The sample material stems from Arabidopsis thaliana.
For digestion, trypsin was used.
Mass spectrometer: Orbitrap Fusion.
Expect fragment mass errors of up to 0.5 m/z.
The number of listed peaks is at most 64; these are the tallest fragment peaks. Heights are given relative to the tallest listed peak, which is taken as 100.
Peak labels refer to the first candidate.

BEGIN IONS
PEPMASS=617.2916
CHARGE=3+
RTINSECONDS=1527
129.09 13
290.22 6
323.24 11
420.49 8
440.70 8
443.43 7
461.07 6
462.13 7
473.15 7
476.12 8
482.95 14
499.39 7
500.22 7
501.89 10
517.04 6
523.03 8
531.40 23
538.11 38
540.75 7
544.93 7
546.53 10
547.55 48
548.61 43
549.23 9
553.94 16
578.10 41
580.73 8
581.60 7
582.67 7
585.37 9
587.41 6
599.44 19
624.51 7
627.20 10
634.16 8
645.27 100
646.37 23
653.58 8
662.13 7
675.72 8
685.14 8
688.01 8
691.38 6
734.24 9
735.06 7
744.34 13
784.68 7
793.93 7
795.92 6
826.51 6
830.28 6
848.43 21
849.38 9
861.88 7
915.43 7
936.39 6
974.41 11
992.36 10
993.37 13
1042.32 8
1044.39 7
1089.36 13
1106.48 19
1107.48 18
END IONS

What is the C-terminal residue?
Lysine (K).

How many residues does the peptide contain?
Number of residues: 18.

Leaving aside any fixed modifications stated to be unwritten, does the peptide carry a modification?
Yes. The peptide carries the following: oxidation on M3.

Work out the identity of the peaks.
y1-H2O = 129.09, y6²⁺ = 323.24, y4-H2O = 443.43, b4 = 476.12, y10²⁺ = 501.89, y5-NH3 = 531.40, b5 = 547.55, b11²⁺ = 553.94, b6-NH3 = 587.41, y6 = 645.27, y6 isotope = 646.37, y14²⁺ = 688.01, y7 = 744.34, b8-H2O = 830.28, b8 = 848.43, b8 isotope = 849.38, y9 = 915.43, b10-H2O = 974.41, b10 = 992.36, b11 = 1106.48

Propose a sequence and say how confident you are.
KAM(+15.99)EAGEDSGNVPSKGEK, probability 0.99

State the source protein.
Ras-related protein RABA1d (RABA1D, Q9SN35), residues 181 to 198.

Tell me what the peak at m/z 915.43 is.
m/z 915.43 represents y9, namely the last 9 residues (GNVPSKGEK), charge 1+.

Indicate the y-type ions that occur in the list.
y6, y7, y9, y10 and y14.

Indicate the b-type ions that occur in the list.
b4, b5, b8, b10 and b11.